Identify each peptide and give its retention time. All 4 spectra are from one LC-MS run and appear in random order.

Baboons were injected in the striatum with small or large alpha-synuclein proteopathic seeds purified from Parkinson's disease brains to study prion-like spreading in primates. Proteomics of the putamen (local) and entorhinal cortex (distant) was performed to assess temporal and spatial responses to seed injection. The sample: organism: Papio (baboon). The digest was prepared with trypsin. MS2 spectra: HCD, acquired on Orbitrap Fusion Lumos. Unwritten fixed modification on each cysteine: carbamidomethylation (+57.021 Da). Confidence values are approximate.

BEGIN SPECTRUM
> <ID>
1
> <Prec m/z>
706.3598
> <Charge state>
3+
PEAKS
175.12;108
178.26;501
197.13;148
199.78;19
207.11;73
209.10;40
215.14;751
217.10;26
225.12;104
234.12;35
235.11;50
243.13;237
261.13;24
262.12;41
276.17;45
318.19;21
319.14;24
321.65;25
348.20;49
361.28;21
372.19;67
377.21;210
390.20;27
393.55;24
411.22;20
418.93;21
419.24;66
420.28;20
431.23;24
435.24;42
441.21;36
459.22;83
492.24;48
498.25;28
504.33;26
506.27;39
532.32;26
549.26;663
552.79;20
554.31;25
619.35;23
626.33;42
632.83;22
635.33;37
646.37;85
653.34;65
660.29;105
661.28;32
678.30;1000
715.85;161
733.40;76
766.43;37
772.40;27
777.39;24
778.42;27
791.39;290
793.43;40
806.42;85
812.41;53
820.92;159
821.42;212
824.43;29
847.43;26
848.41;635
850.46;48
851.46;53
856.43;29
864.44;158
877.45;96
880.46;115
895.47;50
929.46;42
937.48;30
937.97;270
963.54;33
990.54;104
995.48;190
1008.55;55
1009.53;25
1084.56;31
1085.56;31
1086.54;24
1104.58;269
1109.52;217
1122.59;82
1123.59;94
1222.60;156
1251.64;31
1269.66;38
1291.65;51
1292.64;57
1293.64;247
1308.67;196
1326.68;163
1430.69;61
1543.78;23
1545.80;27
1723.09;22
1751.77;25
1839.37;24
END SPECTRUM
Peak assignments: y1 +R = 175.12, y2 +T = 276.17, y3 +T = 377.21, y4 +D = 492.24, y5 +G = 549.26, y6 +E = 678.30, y7 +I = 791.39, y8 +G = 848.41, y9 +F = 995.48, y9++ = 498.25, y10 +N = 1109.52, y11 +L = 1222.60, y12 +A = 1293.64, y13 +H = 1430.69, y13++ = 715.85, y14 +L = 1543.78, y14++ = 772.40, y15++ +P = 820.92, y16++ +S = 864.44, y17++ +F = 937.97, b2 +EL = 243.13, b3 +F = 390.20, b7 = 824.43, b8 +A = 895.47, b9 +L = 1008.55, b10 +N = 1122.59, b11 +F = 1269.66, b11++ = 635.33, b12 +G = 1326.68, y6-H2O = 660.29, y6-NH3 = 661.28, y15-NH3++ = 812.41, y17-NH3++ = 929.46, b2-H2O = 225.12, b3-H2O = 372.19, b4-H2O = 459.22, b7-H2O = 806.42, b8-H2O = 877.45, b9-H2O = 990.54, b10-H2O = 1104.58, b10-H2O++ = 552.79, b11-H2O = 1251.64, b11-H2O++ = 626.33, b12-H2O = 1308.67, a2 = 215.14, internal FS-CO = 207.11, internal HA = 209.10, internal FS-H2O = 217.10, internal NF-CO = 234.12, internal FS = 235.11, internal NF = 262.12, internal NFG = 319.14, internal PLH = 348.20, internal PLHA = 419.24, internal SPLH = 435.24, internal PLHAL = 532.32, internal PLHALN = 646.37, y15++ 13C = 821.42, b10 13C = 1123.59
Leading candidate: ELFSPLHALNFGIEGDTTR
Estimated probability: 0.99
Retention time: 73.9 min

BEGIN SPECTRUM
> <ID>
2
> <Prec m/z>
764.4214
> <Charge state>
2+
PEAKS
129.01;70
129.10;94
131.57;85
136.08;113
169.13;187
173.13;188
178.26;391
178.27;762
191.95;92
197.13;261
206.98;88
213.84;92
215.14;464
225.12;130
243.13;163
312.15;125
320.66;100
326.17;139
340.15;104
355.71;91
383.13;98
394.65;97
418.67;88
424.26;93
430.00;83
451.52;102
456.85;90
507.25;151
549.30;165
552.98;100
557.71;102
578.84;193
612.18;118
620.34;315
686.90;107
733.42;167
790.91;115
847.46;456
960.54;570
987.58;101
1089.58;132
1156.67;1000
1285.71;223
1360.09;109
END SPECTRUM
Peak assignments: y5 = 507.25, y6 +L = 620.34, y7 +L = 733.42, y8 +N = 847.46, y9 +L = 960.54, y11 +PV = 1156.67, y11++ = 578.84, y12 +E = 1285.71, b2 +EI = 243.13, b2-H2O = 225.12, a2 = 215.14, internal PV-CO = 169.13, internal PV = 197.13, internal EPV = 326.17, internal PVLN = 424.26
Leading candidate: EIEPVLNLLTSGSR
Estimated probability: 0.99
Retention time: 73.1 min

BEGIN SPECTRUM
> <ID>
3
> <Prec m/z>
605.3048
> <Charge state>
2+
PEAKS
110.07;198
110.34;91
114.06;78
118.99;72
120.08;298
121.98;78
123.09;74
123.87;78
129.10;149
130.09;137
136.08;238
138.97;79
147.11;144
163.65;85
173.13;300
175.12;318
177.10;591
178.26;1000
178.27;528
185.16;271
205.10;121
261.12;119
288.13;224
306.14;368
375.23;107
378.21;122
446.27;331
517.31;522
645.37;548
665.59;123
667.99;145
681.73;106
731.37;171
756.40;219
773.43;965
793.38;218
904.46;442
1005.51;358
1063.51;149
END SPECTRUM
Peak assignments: y1 +R = 175.12, y3 +SL = 375.23, y4 +A = 446.27, y5 +A = 517.31, y6 +Q = 645.37, y7 +Q = 773.43, y8 +M = 904.46, y9 +T = 1005.51, b2 +GF = 205.10, b3 +T = 306.14, y7-NH3 = 756.40, y7-H2O++ = 378.21, b3-H2O = 288.13, a2 = 177.10, Imm-F = 120.08
Leading candidate: GFTMQQAASLR
Estimated probability: 0.99
Retention time: 43.5 min

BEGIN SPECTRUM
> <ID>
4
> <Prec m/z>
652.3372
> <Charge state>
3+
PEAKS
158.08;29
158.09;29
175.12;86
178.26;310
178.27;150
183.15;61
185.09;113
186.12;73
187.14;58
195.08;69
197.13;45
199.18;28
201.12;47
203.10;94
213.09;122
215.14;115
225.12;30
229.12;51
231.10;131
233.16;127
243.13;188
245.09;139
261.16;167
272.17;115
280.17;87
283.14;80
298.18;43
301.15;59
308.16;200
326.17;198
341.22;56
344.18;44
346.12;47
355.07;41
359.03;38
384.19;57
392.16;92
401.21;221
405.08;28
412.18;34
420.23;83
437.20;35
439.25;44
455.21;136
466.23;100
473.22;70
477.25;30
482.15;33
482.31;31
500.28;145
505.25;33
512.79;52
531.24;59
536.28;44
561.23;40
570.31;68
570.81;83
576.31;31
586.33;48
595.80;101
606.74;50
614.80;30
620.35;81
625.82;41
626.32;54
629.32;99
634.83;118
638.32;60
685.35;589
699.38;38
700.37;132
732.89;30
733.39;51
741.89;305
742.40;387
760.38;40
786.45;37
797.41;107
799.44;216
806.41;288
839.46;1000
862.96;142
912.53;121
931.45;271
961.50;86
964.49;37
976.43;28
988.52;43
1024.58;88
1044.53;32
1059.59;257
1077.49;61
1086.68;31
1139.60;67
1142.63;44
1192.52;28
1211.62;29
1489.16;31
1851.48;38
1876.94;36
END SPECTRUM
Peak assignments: y1 +R = 175.12, y3 +PE = 401.21, y4 +V = 500.28, y5 +E = 629.32, y7 +PL = 839.46, y7++ = 420.23, y9 +GK = 1024.58, y9++ = 512.79, y10 +D = 1139.60, y10++ = 570.31, y11++ +E = 634.83, y12++ +T = 685.35, y13++ +L = 741.89, y14++ +E = 806.41, y15++ +I = 862.96, b2 +ET = 231.10, b3 +I = 344.18, b4 +E = 473.22, y1-NH3 = 158.09, y3-NH3 = 384.19, y11-H2O++ = 625.82, y11-NH3++ = 626.32, y13-H2O++ = 732.89, y14-H2O++ = 797.41, b2-H2O = 213.09, b3-H2O = 326.17, b4-H2O = 455.21, a2 = 203.10, internal GK = 186.12, internal TI-CO = 187.14, internal VP = 197.13, internal EV-CO = 201.12, internal TI = 215.14, internal IE-H2O = 225.12, internal EV = 229.12, internal IE = 243.13, internal DGK = 301.15, internal TED = 346.12, internal PLEV = 439.25, y10++ 13C = 570.81, y13-H2O++ 13C = 733.39, y13++ 13C = 742.40
Leading candidate: ETIELTEDGKPLEVPER
Estimated probability: 0.99
Apparently also in the isolation window: PM[+15.9949]FIVNTNVPR (2+, m/z 652.34): b2 = 245.09, y2 = 272.17, b3 = 392.16, b4 = 505.25, y5 = 586.33, y6 = 700.37, y7 = 799.44, y8 = 912.53, y9 = 1059.59
Retention time: 49.0 min